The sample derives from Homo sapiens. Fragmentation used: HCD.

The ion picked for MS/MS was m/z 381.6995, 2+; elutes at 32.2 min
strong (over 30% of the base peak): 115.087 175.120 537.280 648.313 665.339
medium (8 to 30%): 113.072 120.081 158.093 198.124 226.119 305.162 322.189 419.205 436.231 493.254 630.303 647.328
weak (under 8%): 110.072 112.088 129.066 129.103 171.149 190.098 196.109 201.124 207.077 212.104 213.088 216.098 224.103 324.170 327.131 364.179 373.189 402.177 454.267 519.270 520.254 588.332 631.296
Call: PQTNFR, probability 0.99
Mods: none
Calculated mass: 761.3820 Da
Organism: Homo sapiens
Stretches of unproven order: none
Peak annotations: {"175.120": "y1 +R", "322.189": "y2 +F", "436.231": "y3 +N", "537.280": "y4 +T", "665.339": "y5 +Q", "226.119": "b2 +PQ", "158.093": "y1-NH3", "305.162": "y2-NH3", "419.205": "y3-NH3", "519.270": "y4-H2O", "520.254": "y4-NH3", "647.328": "y5-H2O", "648.313": "y5-NH3", "324.170": "y5-H2O 2+", "198.124": "a2", "373.189": "p-NH3 2+", "216.098": "internal-TN", "112.088": "immonium R-NH3", "120.081": "immonium F"}